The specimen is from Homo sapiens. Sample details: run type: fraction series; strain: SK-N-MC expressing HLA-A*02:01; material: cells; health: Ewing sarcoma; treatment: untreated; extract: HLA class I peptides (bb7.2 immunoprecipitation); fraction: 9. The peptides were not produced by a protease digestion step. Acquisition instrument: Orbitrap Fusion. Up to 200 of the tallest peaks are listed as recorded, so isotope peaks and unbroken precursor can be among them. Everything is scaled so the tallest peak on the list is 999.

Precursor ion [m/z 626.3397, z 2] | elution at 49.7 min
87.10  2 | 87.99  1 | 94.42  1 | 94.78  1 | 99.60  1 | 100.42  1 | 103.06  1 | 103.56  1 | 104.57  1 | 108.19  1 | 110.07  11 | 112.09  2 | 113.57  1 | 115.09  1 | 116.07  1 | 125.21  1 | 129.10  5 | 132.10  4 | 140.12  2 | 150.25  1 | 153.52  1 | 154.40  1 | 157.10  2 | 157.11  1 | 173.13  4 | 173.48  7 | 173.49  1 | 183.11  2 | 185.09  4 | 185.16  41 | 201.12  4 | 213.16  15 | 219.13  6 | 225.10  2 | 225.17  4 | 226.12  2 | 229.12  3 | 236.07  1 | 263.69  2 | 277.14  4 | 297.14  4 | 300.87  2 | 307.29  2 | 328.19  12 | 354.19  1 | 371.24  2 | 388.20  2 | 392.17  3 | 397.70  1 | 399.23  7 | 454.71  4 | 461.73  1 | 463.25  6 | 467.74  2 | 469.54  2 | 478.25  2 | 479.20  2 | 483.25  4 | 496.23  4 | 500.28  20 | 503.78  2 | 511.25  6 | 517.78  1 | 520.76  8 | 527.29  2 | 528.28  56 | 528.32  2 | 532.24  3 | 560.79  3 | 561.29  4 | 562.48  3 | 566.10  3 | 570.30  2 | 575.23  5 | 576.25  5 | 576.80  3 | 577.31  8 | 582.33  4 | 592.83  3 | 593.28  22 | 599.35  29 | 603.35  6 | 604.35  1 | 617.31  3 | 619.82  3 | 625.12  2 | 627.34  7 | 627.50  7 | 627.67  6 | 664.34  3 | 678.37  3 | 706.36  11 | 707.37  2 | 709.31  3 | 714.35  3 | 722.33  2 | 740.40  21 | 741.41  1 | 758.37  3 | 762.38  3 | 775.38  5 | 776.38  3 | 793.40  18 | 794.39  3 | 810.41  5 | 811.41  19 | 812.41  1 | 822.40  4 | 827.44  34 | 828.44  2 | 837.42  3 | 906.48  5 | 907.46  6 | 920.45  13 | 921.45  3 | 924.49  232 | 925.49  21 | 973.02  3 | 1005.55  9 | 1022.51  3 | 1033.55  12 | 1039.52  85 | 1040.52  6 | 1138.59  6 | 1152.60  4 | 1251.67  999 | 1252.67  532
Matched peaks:
y1: 132.10
y2: 219.13
y5: 603.35
y6: 740.40
y7: 827.44
y8: 924.49
y9: 1039.52
y10: 1152.60
y10++: 576.80
b2: 213.16
b3: 328.19
b9: 1033.55
b10++: 560.79
y2-H2O: 201.12
y7-NH3: 810.41
y8-H2O: 906.48
y8-NH3: 907.46
y9-H2O++: 511.25
a2: 185.16
a9: 1005.55
p: 1251.67
int PSHR: 478.25
int SHRD: 496.23
int PSHRD: 593.28
int PSHRDI: 706.36
H immonium: 110.07
R-NH3 immonium: 112.09
y5 isotope: 604.35
int PSHRDI isotope: 707.37
y6 isotope: 741.41
y7 isotope: 828.44
y8 isotope: 925.49
y9 isotope: 1040.52
p isotope: 1252.67
Shortlist:
- VLDPSHRDISL (0.99)
Mods: none
Backbone bonds with an ion: 8 of 10
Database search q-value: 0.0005
Protein match: Tyrosine-protein kinase JAK1 (JAK1, P23458)
Residues: 623-633
Taxon: Homo sapiens
Neutral mass: 1250.665 Da